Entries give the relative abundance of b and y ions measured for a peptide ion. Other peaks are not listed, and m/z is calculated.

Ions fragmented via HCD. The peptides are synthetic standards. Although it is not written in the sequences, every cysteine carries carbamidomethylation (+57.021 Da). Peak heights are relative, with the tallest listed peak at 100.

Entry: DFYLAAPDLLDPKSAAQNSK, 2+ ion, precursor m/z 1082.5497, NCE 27
147.113 1 y1
234.145 2 y2
263.103 12 b2
348.188 7 y3
426.166 41 b3
476.246 3 y4
539.250 25 b4
547.283 4 y5
610.287 42 b5
618.321 3 y6
681.324 38 b6
705.353 6 y7
742.391 42 y14 2+
777.910 27 y15 2+
813.428 16 y16 2+
869.970 11 y17 2+
893.404 1 b8
930.500 100 y9
951.502 6 y18 2+
1006.488 4 b9
1009.497 1 b19 2+
1025.036 2 y19 2+
1045.527 11 y10
1119.572 4 b10
1158.611 7 y11
1234.599 6 b11
1271.695 6 y12
1386.722 3 y13
1483.775 77 y14
1554.812 18 y15
1617.816 1 b15
1625.849 11 y16
1738.933 1 y17

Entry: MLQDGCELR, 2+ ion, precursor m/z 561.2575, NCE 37
175.119 45 y1
245.132 15 b2
288.203 40 y2
289.142 6 y4 2+
373.190 3 b3
417.246 14 y3
577.276 10 y4
634.298 100 y5
749.325 84 y6
877.383 85 y7
990.467 22 y8

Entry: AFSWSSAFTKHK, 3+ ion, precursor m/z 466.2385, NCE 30
147.113 41 y1
219.113 41 b2
284.172 27 y2
306.145 6 b3
409.730 4 y7 2+
412.267 4 y3
453.246 24 y8 2+
513.314 7 y4
546.285 29 y9 2+
589.801 100 y10 2+
660.383 28 y5
663.336 12 y11 2+
731.420 18 y6
818.452 35 y7
905.484 82 y8

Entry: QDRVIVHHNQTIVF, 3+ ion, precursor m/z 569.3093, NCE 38
166.086 100 y1
265.155 16 y2
424.741 6 b7 2+
493.270 11 b8 2+
550.291 41 b9 2+
612.346 6 b5
614.321 30 b10 2+
664.845 20 b11 2+
711.415 18 b6
721.387 11 b12 2+
721.388 11 y6
848.474 35 b7
985.533 6 b8

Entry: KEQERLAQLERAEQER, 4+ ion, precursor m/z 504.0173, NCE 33
175.119 6 y1
258.145 1 b2
304.162 1 y2
316.654 1 y5 2+
336.177 1 b5 2+
386.203 1 b3
392.719 1 b6 2+
394.704 3 y6 2+
428.238 1 b7 2+
432.220 2 y3
459.225 1 y7 2+
461.256 1 b11 3+
492.267 1 b8 2+
515.246 1 b4
515.767 4 y8 2+
527.950 1 b13 3+
543.289 4 y13 3+
548.809 1 b9 2+
561.263 1 y4
570.636 1 b14 3+
579.797 4 y9 2+
585.975 37 y14 3+
613.330 1 b10 2+
613.650 1 b15 3+
615.315 6 y10 2+
628.989 100 y15 3+
671.857 4 y11 2+
855.450 1 b14 2+

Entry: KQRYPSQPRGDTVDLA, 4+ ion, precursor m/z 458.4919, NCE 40
203.139 19 y2
207.135 1 b3 2+
225.131 1 b5 3+
257.161 2 b2
288.666 2 b4 2+
329.179 1 b8 3+
337.193 2 b5 2+
380.709 9 b6 2+
381.212 3 b9 3+
413.262 12 b3
438.562 49 b11 3+
444.738 5 b7 2+
472.244 18 b12 3+
472.246 18 y9 2+
493.264 1 b8 2+
505.267 2 b13 3+
543.609 6 b14 3+
571.315 7 b9 2+
576.325 6 b4
581.304 2 b15 3+
599.826 3 b10 2+
628.318 1 y12 2+
633.309 1 y6
657.339 100 b11 2+
707.863 41 b12 2+
757.397 11 b13 2+
814.911 61 b14 2+
871.453 3 b15 2+
888.469 7 b7

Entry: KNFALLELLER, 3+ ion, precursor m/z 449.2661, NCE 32
175.119 41 y1
209.126 4 y3 2+
265.668 4 y4 2+
304.162 41 y2
390.214 7 b3
417.246 83 y3
461.251 24 b4
530.330 100 y4
574.335 81 b5
659.372 87 y5
687.419 23 b6
772.456 17 y6
816.461 14 b7
929.545 2 b8

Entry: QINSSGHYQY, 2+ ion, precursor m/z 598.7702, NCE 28
182.081 87 y1
242.150 27 b2
310.140 10 y2
444.204 6 b8 2+
473.203 7 y3
610.262 8 y4
667.283 18 y5
754.315 28 y6
841.348 43 y7
887.401 10 b8
955.390 100 y8
1068.474 6 y9

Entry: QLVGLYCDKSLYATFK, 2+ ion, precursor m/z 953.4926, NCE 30
147.113 31 y1
242.150 100 b2
294.181 53 y2
341.218 49 b3
395.229 44 y3
398.240 23 b4
466.266 28 y4
511.324 15 b5
616.803 7 y10 2+
629.329 27 y5
698.334 26 y11 2+
742.413 16 y6
754.876 15 y12 2+
783.387 56 y13 2+
829.445 27 y7
832.921 80 y14 2+
889.463 28 y15 2+
957.540 27 y8
1072.567 24 y9
1232.598 57 y10
1395.661 63 y11
1508.745 6 y12
1565.767 56 y13
1664.835 21 y14

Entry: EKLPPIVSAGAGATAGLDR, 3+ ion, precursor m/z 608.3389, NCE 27
175.119 8 y1
258.145 5 b2
266.148 1 y5 2+
283.171 1 b5 2+
290.146 5 y2
316.672 6 y6 2+
339.713 1 b6 2+
352.190 1 y7 2+
371.229 17 b3
389.247 7 b7 2+
403.230 5 y3
416.220 2 y9 2+
432.763 9 b8 2+
444.730 3 y10 2+
460.251 53 y4
468.282 7 b4
480.249 4 y11 2+
496.792 19 b10 2+
523.765 3 y12 2+
531.289 42 y5
532.311 20 b11 2+
560.822 11 b12 2+
565.334 4 b5
573.299 2 y13 2+
596.340 18 b13 2+
632.336 59 y6
646.864 7 b14 2+
678.419 24 b6
682.383 5 b15 2+
703.373 28 y7
726.894 17 y16 2+
760.395 100 y8
767.435 2 b17 2+
777.487 17 b7
783.436 2 y17 2+
831.432 25 y9
864.519 6 b8
888.453 66 y10
935.556 5 b9
959.490 9 y11
992.578 10 b10
1046.522 16 y12
1063.615 4 b11
1120.636 3 b12
1145.591 2 y13
1191.673 3 b13

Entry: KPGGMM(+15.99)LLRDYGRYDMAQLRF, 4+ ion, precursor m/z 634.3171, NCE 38
166.086 93 y1
226.155 12 b2
322.187 7 y2
435.271 5 y3
471.238 5 b5
563.330 8 y4
628.814 7 y10 2+
710.346 90 y11 2+
732.357 100 y17 3+
765.408 52 y6
767.859 11 y12 2+
770.371 24 y19 3+
790.394 18 b20 3+
802.722 36 y20 3+
880.435 11 y7
1043.498 12 y8

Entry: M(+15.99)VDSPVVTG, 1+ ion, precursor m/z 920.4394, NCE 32
177.087 6 y2
247.111 72 b2
276.155 18 y3
362.138 48 b3
375.224 1 y4
449.170 100 b4
472.277 51 y5
546.223 27 b5
559.309 5 y6
645.291 44 b6
744.360 14 b7
845.407 2 b8

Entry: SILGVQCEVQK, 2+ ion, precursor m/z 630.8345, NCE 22
147.113 7 y1
201.123 38 b2
275.171 5 y2
314.207 17 b3
371.229 10 b4
374.240 3 y3
396.189 1 y6 2+
445.724 3 y7 2+
470.297 9 b5
474.234 2 y8 2+
503.282 3 y4
530.776 100 y9 2+
587.318 2 y10 2+
598.356 3 b6
663.313 13 y5
758.387 1 b7
791.372 33 y6
887.429 1 b8
890.440 9 y7
947.461 45 y8
986.498 2 b9
1060.546 21 y9
1114.556 3 b10